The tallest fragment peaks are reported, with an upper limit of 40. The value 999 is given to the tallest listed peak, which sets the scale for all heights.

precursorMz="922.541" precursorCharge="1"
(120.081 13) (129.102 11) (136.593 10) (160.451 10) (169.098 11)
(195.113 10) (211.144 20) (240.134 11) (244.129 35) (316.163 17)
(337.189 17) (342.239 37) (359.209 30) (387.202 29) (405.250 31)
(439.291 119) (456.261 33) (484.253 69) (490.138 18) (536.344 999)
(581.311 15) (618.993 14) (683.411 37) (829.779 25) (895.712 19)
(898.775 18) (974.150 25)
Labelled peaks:
mz,ion
342.24,y3 +PLL
439.29,y4 +P
536.34,y5 +P
683.41,y6 +F
169.10,b2 +AP
240.13,b3 +A
387.20,b4 +F
484.25,b5 +P
581.31,b6 +P
359.21,a4
456.26,a5
195.11,internal PP
211.14,internal PL
316.16,internal PAF
405.25,internal PPPL
120.08,imm F
Possible identities:
- APAFPPPLL, probability 99%
Share of listed intensity explained: 88%
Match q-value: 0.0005
Source protein: Proline-rich protein PRCC (PRCC, Q92733)

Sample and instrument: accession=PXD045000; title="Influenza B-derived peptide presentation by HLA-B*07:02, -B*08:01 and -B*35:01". The specimen is from Homo sapiens. Conditions of this sample: strain: C1R.B*07:02; material: B-lymphoblastoid cells; genotype: transfected with HLA-B*07:02; treatment: uninfected; extract: HLA class I peptides immunopurified with W6/32 antibody; fraction: pool 7. The workflow contained no protease digestion step. The instrument used was Q Exactive.